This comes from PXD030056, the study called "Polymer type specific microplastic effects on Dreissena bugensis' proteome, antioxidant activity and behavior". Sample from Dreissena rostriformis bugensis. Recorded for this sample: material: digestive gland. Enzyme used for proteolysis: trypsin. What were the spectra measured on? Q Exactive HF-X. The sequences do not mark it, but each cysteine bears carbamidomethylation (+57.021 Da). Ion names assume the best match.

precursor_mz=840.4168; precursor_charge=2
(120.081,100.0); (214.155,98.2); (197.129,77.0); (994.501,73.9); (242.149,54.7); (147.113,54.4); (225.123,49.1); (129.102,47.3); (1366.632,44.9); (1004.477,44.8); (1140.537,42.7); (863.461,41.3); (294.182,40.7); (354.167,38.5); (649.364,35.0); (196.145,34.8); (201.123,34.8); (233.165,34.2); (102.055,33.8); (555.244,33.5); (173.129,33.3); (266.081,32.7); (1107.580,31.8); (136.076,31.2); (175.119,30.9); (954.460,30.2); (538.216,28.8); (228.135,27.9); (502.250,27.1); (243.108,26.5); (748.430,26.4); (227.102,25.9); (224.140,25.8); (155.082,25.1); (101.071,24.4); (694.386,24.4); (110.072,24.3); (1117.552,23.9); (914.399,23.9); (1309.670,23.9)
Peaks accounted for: F immonium at 120.081, a2 at 214.155, y8 at 994.501, b2 at 242.149, y1 at 147.113, b2-NH3 at 225.123, y1-H2O at 129.102, y7 at 863.461, y2 at 294.182, b3-NH3 at 354.167, y5 at 649.364, E immonium at 102.055, b5-H2O at 555.244, y9 at 1107.580, internal NQ at 243.108, y6 at 748.430, b2-H2O at 224.140, a1 at 101.071, b8-H2O at 914.399
Leading candidate: QLESDIMDVNQIFK
Probability correct: 99%
Other possibilities: none close
Modifications: none | Chemical formula: C73H118N18O25S | Share of listed intensity explained: 55% | Neutral mass: 1678.819 Da